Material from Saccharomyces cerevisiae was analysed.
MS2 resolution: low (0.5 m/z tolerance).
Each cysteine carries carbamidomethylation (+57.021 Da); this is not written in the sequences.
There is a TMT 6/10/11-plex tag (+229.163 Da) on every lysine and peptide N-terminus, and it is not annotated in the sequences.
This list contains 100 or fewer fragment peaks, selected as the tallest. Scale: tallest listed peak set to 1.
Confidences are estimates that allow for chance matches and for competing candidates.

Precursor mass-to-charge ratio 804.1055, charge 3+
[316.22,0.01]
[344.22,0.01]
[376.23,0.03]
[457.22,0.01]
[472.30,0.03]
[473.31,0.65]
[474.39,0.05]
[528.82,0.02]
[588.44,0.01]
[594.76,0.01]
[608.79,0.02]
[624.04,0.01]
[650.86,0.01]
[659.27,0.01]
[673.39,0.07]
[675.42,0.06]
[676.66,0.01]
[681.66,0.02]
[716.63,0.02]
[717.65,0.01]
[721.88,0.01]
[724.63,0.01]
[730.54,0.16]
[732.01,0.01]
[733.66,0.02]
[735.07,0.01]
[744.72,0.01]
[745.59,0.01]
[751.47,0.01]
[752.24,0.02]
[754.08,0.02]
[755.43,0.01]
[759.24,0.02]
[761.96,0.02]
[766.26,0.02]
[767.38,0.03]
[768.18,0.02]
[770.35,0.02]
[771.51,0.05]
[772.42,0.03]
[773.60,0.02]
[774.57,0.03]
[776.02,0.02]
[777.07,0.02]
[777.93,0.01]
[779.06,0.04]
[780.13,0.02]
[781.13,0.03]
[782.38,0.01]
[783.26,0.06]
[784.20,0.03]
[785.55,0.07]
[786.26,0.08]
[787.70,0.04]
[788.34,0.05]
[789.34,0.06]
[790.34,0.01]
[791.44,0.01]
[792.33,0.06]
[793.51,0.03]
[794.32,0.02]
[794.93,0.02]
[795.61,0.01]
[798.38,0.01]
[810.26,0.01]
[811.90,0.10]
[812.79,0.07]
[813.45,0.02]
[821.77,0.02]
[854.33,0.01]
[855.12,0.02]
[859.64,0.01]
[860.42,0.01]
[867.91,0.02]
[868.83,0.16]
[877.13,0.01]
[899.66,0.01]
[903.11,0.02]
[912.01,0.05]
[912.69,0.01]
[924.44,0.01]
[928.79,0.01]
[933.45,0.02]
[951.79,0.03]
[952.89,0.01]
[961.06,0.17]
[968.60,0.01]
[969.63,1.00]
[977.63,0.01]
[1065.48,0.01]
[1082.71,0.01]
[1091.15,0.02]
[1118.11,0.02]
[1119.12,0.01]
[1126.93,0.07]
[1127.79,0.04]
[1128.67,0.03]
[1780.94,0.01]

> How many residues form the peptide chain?
The peptide is 14 residues long.

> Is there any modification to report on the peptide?
No, there is none to report.

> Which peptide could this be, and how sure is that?
- NIKNQCENYLSDPK (firm)

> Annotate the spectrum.
b12++ at 969.63, y2+ at 473.31, b8++ at 730.54, b10++ at 868.83, b9++ at 811.90, b7++ at 673.39, y4+ at 675.42, y5-NH3+ at 771.51, y2+ M+1 at 474.39, y5+ at 788.34, b11++ at 912.01, y1+ at 376.23, y5-NH3+ M+1 at 772.42, b6++ at 608.79, y6-H2O+ at 933.45

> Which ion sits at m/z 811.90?
m/z 811.90 corresponds to b9++, i.e. the first 9 residues (NIKNQCENY), charge 2+.

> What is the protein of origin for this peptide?
ATP-dependent DNA helicase MPH1 (MPH1, P40562), residues 411 to 424.

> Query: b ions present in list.
b6, b7, b8, b9, b10, b11 and b12.